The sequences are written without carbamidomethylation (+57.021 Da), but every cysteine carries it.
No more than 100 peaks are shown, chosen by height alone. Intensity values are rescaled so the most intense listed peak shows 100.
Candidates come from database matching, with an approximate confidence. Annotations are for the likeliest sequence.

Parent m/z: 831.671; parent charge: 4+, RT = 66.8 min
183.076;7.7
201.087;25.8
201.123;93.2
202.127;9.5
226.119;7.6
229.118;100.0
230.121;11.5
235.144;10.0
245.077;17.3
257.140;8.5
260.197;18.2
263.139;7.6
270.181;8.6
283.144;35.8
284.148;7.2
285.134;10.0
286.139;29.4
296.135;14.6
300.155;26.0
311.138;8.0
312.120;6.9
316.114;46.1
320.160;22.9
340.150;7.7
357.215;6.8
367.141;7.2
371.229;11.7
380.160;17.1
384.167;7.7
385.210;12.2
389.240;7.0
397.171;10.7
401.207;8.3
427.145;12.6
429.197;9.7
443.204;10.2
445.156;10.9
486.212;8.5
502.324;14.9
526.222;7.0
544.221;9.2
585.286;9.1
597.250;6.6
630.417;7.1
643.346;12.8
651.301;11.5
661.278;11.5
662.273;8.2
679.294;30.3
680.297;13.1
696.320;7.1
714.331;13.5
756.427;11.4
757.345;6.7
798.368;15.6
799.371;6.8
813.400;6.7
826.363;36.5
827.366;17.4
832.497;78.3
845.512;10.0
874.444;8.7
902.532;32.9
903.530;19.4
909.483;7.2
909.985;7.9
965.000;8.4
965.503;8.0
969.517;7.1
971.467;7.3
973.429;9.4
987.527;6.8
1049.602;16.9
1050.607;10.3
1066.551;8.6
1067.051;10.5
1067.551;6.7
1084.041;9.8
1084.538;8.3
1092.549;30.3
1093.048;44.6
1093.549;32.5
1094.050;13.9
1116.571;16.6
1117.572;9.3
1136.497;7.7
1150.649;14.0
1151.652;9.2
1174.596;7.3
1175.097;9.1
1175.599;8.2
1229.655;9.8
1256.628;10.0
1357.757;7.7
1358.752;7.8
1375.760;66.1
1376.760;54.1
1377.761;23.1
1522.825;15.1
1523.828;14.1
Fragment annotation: no ion series assigned
Peptide candidates: unassigned
Neutral mass: 3322.655 Da

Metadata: The proteins underwent trypsin digestion. Spectra were acquired by HCD fragmentation; the instrument was Q Exactive.